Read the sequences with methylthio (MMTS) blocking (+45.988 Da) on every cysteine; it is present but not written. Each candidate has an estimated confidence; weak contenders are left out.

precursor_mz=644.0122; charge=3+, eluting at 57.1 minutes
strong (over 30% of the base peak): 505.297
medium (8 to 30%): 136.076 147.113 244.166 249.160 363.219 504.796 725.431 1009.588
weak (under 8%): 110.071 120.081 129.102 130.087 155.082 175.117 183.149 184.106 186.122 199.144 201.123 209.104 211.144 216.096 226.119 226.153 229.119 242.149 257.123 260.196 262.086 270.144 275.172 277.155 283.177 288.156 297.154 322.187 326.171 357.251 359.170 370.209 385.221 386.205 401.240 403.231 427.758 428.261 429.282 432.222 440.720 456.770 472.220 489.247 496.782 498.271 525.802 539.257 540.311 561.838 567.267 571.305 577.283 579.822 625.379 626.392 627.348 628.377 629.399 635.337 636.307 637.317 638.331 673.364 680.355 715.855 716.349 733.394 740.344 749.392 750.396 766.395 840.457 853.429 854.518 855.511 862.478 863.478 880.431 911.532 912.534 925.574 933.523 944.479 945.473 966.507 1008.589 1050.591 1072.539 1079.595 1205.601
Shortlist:
  NPFAHLAEPLDPAQPGKK	99%
Molecular formula: C88H136N24O25 | Calculated monoisotopic mass: 1929.0108 Da | Error: +2.0 ppm | Matched intensity: 19% | Bonds covered: 10 of 17 | Species: Rattus norvegicus | Observed mass: 1929.015 Da | Order not shown by the fragments: N1-F3, A4-H5, A7-E8, A13-Q14, P15-K17
Fragment annotation:
725.431  y7
147.113  y1
363.219  y7++
880.431  b8
429.282  y4
840.457  y8
129.102  y1-H2O
489.247  b9++
110.071  immonium H
525.802  y10++
130.087  y1-NH3
1050.591  y10
1205.601  b11
440.720  b8++
120.081  immonium F
628.377  y6
680.355  b6
567.267  b5
540.311  y5-NH3
359.170  b3
184.106  a2
638.331  prec-NH3+++
Probably co-isolated: HALIIYDDLSK, charge 2, m/z 644.35; its peaks: b2 209.104, b3 322.187, y5 577.283, y6 740.344, y7 853.429, y9 1079.595

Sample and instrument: Source species: Rattus norvegicus. The study asks how a spontaneous nonsense mutation in the Tuft1 gene, found in the BXH6 recombinant inbred rat strain, affects glucose and lipid metabolism. Liver proteomes of four wild-type and four Tuft1 mutant BXH6 rats were compared by label-free DDA proteomics. The sample: strain: BXH6 recombinant inbred; material: liver; genotype: Tuft1 nonsense mutant. Protease used: trypsin. Acquisition details: instrument Orbitrap Exploris 480, fragmentation HCD.